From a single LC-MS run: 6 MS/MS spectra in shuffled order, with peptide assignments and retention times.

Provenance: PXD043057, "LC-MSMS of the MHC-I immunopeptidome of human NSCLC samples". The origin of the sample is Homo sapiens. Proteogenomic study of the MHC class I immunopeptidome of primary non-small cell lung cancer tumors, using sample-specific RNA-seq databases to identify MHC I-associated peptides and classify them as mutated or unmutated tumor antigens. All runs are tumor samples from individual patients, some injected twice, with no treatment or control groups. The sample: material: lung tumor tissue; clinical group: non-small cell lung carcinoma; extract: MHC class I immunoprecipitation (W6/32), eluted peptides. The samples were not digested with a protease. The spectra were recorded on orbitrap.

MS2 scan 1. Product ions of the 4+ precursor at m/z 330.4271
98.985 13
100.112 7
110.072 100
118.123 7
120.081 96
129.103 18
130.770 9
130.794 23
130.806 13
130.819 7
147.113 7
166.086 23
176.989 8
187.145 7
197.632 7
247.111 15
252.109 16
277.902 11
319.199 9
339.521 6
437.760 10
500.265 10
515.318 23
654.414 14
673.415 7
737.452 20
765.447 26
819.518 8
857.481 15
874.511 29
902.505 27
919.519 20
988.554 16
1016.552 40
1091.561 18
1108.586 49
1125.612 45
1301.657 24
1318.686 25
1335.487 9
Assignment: RPRLNQHNHF, high, 98%
Annotation: 166.086: y1; 319.199: b5++; 765.447: b6; 902.505: b7; 1016.552: b8; 339.521: b8+++; 500.265: b8-NH3++; 737.452: a6; 874.511: a7; 988.554: a8; 1318.686: precursor; 252.109: internal HN; 110.072: Imm-H; 120.081: Imm-F
RT (min): 27.0

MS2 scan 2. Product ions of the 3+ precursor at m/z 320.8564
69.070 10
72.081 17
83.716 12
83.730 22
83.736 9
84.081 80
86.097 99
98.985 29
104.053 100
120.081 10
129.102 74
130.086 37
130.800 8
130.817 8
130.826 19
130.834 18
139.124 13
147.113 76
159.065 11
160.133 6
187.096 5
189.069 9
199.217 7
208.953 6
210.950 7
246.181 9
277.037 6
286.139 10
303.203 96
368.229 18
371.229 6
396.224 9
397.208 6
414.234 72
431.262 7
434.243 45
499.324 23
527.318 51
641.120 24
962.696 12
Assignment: KLGDIMGVK, high, 99%
Annotation: 147.113: y1; 246.181: y2; 303.203: y3; 434.243: y4; 414.234: b4; 527.318: b5; 129.102: y1-H2O; 130.086: y1-NH3; 396.224: b4-H2O; 397.208: b4-NH3; 499.324: a5; 189.069: internal MG; 286.139: internal LGD; 72.081: Imm-V; 84.081: Imm-K-NH3; 86.097: Imm-L/I; 104.053: Imm-M
RT (min): 51.5

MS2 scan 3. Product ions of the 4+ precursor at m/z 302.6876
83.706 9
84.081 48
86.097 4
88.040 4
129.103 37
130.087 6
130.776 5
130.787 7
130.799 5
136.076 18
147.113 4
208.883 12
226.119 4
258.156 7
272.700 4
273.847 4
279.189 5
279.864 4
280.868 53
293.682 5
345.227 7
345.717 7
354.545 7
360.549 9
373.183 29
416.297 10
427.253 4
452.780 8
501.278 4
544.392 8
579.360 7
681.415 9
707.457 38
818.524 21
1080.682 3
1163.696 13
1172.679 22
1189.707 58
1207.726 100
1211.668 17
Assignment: RTDKYKRLK, high, 99%
Annotation: 147.113: y1; 416.297: y3; 544.392: y4; 272.700: y4++; 707.457: y5; 279.189: y6+++; 258.156: b2; 373.183: b3; 501.278: b4; 354.545: b8+++; 129.103: y1-H2O; 130.087: y1-NH3; 345.717: y5-NH3++; 818.524: y6-NH3; 1207.726: precursor; 84.081: Imm-K-NH3; 86.097: Imm-L/I; 88.040: Imm-D; 136.076: Imm-Y
RT (min): 14.3

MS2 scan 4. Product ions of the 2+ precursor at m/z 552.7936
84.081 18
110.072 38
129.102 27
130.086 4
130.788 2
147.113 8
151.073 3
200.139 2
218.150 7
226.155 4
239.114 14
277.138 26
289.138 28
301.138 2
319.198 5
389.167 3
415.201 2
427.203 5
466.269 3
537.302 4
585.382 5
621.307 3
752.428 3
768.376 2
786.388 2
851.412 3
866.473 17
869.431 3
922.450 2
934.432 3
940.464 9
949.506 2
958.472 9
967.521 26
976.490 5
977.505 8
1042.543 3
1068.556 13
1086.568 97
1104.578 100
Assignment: HTNSKAFTAK, high, 99%
Annotation: 147.113: y1; 218.150: y2; 319.198: y3; 466.269: y4; 537.302: y5; 752.428: y7; 866.473: y8; 967.521: y9; 239.114: b2; 786.388: b7; 958.472: b9; 129.102: y1-H2O; 130.086: y1-NH3; 200.139: y2-H2O; 949.506: y9-H2O; 621.307: b6-H2O; 768.376: b7-H2O; 869.431: b8-H2O; 940.464: b9-H2O; 1104.578: precursor; 84.081: Imm-K-NH3; 110.072: Imm-H
RT (min): 17.9

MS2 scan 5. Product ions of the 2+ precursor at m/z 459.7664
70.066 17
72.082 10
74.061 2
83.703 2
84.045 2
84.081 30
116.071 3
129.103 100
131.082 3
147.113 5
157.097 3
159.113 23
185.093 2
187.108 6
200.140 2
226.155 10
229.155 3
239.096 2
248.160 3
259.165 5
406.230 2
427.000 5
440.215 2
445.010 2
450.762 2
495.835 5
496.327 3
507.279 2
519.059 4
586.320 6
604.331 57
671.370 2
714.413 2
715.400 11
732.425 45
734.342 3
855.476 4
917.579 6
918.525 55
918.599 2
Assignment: SVKPTSATK, high, 99%
Annotation: 147.113: y1; 248.160: y2; 406.230: y4; 507.279: y5; 604.331: y6; 732.425: y7; 187.108: b2; 671.370: b7; 129.103: y1-H2O; 586.320: y6-H2O; 714.413: y7-H2O; 715.400: y7-NH3; 159.113: a2; 450.762: precursor-H2O++; 918.525: precursor; 226.155: internal KP; 70.066: Imm-P; 72.082: Imm-V; 74.061: Imm-T; 84.081: Imm-K-NH3
RT (min): 14.5

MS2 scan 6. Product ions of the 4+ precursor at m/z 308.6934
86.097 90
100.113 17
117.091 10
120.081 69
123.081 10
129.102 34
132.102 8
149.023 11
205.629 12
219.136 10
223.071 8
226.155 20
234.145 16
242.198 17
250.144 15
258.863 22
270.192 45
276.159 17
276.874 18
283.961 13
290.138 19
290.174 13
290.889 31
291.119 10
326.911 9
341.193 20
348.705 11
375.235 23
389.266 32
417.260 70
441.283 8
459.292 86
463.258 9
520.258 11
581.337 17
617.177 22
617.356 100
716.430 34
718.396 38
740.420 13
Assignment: RLFVGSIPKSK, high, 99%
Annotation: 234.145: y2; 459.292: y4; 716.430: y7; 270.192: b2; 417.260: b3; 129.102: y1-H2O; 441.283: y4-H2O; 242.198: a2; 389.266: a3; 226.155: internal PK; 86.097: Imm-L/I; 120.081: Imm-F
RT (min): 45.0